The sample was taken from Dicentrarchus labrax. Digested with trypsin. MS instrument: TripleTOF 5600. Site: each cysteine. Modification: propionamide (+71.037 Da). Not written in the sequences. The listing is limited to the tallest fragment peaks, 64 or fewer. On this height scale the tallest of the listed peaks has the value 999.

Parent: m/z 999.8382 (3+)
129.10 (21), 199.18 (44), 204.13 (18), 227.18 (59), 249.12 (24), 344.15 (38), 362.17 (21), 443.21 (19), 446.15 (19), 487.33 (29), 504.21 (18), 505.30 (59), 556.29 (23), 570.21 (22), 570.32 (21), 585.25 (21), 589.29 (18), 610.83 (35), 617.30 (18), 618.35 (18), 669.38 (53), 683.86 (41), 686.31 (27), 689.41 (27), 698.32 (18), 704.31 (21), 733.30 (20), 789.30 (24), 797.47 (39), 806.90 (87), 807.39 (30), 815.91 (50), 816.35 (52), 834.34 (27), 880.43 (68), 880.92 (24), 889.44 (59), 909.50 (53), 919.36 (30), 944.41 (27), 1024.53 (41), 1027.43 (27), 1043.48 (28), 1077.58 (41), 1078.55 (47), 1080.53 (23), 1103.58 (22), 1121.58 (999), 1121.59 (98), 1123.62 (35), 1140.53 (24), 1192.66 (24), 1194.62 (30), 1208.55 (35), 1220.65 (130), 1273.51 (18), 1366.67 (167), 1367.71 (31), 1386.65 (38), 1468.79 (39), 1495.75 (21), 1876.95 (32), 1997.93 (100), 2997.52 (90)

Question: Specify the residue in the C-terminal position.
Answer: Lysine (K)

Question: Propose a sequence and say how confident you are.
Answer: LIIDDVKPNDAGDYTFVPDGYALSLSAK (99%)

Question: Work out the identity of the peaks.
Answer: {"199.18": "a2", "227.18": "b2", "249.12": "internal TF", "344.15": "internal IDD", "443.21": "internal IDDV", "504.21": "internal PDGYA", "505.30": "y5", "570.32": "b5", "610.83": "y12(2+)", "617.30": "internal PDGYAL", "669.38": "b6", "689.41": "y7", "797.47": "b7", "806.90": "b15-H2O(2+)", "807.39": "b15-NH3(2+)", "815.91": "b15(2+)", "880.43": "b16-H2O(2+)", "880.92": "b16-NH3(2+)", "889.44": "b16(2+)", "909.50": "y9", "1024.53": "y10", "1043.48": "y20-H2O(2+)", "1103.58": "y11-H2O", "1121.58": "y11", "1123.62": "b10", "1194.62": "b11", "1220.65": "y12", "1366.67": "b13", "1367.71": "y13", "1468.79": "y14", "1876.95": "b17", "2997.52": "parent"}

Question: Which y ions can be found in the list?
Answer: y5, y7, y9, y10, y11, y12, y13 and y14.